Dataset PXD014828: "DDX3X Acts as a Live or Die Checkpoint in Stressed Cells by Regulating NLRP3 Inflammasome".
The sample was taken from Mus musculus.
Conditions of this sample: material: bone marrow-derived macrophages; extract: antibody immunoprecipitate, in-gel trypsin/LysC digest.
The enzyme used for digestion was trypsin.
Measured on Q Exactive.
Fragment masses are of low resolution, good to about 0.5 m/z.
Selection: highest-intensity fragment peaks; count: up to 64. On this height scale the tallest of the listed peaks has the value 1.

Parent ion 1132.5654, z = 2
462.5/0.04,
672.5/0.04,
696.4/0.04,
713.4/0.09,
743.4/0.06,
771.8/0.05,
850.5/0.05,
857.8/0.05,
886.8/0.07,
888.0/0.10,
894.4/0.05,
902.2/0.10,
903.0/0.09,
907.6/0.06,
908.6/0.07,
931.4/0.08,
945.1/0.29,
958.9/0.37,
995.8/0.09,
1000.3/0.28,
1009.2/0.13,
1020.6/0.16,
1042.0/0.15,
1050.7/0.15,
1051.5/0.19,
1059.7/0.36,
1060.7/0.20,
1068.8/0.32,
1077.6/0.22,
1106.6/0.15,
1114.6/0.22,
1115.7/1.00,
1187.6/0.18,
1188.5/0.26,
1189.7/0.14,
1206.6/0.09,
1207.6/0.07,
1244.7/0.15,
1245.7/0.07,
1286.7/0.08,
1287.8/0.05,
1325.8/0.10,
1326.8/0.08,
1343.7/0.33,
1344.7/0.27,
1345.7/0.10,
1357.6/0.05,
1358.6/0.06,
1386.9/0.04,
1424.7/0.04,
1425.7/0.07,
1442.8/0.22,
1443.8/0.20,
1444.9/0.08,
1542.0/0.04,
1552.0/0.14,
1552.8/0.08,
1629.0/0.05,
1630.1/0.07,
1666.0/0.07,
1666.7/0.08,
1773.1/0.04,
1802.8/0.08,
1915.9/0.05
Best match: GSLFAC(cam)SVVHEGLH(cam)NHLTTK (90%)
Modified residues: carbamidomethylation on C6 and carbamidomethylation on H14
Formula: C98H154N30O30S
Mass error: -0.2 ppm
Cleavages seen: 13 of 19
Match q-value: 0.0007
Neutral mass: 2263.116 Da
Order not fixed by the main ion series: G1-C6, S7-V8
Peak labels: 958.9 (b17++), 1059.7 (b19++), 1343.7 (y11), 1344.7 (y11 isotope), 1188.5 (y10-H2O), 1442.8 (y12), 1077.6 (y9), 1443.8 (y12 isotope), 1187.6 (b11), 1020.6 (y8), 1244.7 (b12), 1189.7 (y10-H2O isotope), 1009.2 (b18++), 1325.8 (y11-H2O), 902.2 (b16++), 1206.6 (y10), 713.4 (y6), 1802.8 (b16), 1207.6 (y10 isotope), 1245.7 (b12 isotope), 1425.7 (y12-NH3), 1666.0 (b15), 907.6 (y7), 1915.9 (b17), 1357.6 (b13), 1629.0 (y14), 1424.7 (y12-H2O), 672.5 (y11++), 462.5 (y4), 696.4 (y6-NH3)